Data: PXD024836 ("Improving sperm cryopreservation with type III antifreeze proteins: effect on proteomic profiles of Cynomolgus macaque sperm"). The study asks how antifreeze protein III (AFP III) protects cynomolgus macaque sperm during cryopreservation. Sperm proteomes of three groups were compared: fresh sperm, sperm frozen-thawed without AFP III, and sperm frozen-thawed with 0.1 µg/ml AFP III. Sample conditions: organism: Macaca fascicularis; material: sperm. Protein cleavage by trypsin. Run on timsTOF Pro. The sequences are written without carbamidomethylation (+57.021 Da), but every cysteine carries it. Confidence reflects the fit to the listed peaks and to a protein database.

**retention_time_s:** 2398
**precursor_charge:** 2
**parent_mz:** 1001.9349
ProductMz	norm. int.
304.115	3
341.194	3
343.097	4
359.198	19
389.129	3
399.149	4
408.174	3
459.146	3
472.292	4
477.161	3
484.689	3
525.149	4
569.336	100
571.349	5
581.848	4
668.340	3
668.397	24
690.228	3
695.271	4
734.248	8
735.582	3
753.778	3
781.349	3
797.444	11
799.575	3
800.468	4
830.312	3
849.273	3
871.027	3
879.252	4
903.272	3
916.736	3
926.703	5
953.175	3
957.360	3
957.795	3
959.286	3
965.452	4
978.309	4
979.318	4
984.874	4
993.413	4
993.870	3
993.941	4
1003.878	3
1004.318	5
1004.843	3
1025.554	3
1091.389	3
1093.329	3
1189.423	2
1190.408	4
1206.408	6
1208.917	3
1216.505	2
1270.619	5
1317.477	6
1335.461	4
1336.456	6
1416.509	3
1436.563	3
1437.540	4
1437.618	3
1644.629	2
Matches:
#1 GDSESEEDEDLEVPIPSR (99%)
Theoretical neutral mass: 2001.8651 Da; Error: -4.9 ppm; Explained intensity: 58%; Cleavages seen: 10 of 17; Measured neutral mass: 2001.855 Da
Peaks accounted for: y3-H2O 341.194, y3 359.198, b4 389.129, y4 472.292, y5 569.336, y6 668.397, b7 734.248, y7 797.444, b8 849.273, b9 978.309, b9 13C 979.318, parent-NH3²⁺ 993.413, y9 1025.554, b10 1093.329, b11 1206.408, b12-H2O 1317.477, b12 1335.461, b12 13C 1336.456, b13-H2O 1416.509